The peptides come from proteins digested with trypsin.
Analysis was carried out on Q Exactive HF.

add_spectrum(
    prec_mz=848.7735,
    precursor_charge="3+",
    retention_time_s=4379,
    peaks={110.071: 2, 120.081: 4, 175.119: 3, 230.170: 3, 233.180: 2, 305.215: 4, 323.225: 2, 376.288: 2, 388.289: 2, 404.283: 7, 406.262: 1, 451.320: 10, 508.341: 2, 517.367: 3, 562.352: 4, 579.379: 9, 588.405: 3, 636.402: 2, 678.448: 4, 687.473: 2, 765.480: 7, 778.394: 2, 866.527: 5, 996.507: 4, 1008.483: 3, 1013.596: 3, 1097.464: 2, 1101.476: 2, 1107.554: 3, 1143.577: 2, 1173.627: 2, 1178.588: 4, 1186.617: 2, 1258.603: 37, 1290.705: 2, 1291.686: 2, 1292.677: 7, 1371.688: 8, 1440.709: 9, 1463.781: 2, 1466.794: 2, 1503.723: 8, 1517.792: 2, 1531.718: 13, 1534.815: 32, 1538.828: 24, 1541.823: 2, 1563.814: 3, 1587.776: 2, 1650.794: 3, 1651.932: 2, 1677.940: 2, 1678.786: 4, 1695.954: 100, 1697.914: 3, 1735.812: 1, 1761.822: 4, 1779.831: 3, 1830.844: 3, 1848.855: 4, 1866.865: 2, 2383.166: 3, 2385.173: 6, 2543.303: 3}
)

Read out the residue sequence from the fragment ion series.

In neutral form, the 3+ precursor at m/z 848.7735 has a mass of 2543.299 Da.

Starting from water plus a proton (19.018), the y series reads from the C-terminus:
y1 451.320: +432.302 = K(+304.21)
y2 579.379: +128.059 = Q
y3 678.448: +99.069 = V
y4 765.480: +87.032 = S
y5 866.527: +101.047 = T
y6 1013.596: +147.069 = F
y7 1173.627: +160.031 = C(+57.02)
From the last y ion to the whole peptide (MH+): 1370.68 = a gap of unknown composition

Series: b; read from: N-terminus; start: a proton (1.007):
b? 996.507: +995.500 = a gap of unknown composition
b? 1143.577: +147.070 = F
b? 1258.603: +115.026 = D
b? 1371.688: +113.085 = L/I
b? 1531.718: +160.030 = C(+57.02)
b? 1678.786: +147.068 = F
b? 1779.831: +101.045 = T
b? 1866.865: +87.034 = S
Subtract the last b ion from the whole peptide (MH+, less water): 659.43 = a gap of unknown composition

Reading, N- to C-terminus: {995.500}FDLC[+57.0215]FTSVQK[+304.2071] (unresolved stretches are given as masses). L is written for L/I.

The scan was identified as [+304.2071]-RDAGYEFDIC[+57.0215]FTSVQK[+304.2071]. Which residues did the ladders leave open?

[+304.2071]-RDAGYE weighs 995.500, for the gap of 995.500.
Its calculated mass is 2543.298 Da, and the precursor gives 2543.299.

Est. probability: 99%
Identified fragments: 120.081 = immonium F | 305.215 = tag ion | 451.320 = y_1 | 562.352 = y_2-NH3 | 579.379 = y_2 | 678.448 = y_3 | 765.480 = y_4 | 866.527 = y_5 | 996.507 = b_6 | 1013.596 = y_6 | 1143.577 = b_7 | 1173.627 = y_7 | 1258.603 = b_8 | 1371.688 = b_9 | 1503.723 = a_10 | 1531.718 = b_10 | 1650.794 = a_11 | 1678.786 = b_11 | 1761.822 = b_12-H2O | 1779.831 = b_12 | 1848.855 = b_13-H2O | 1866.865 = b_13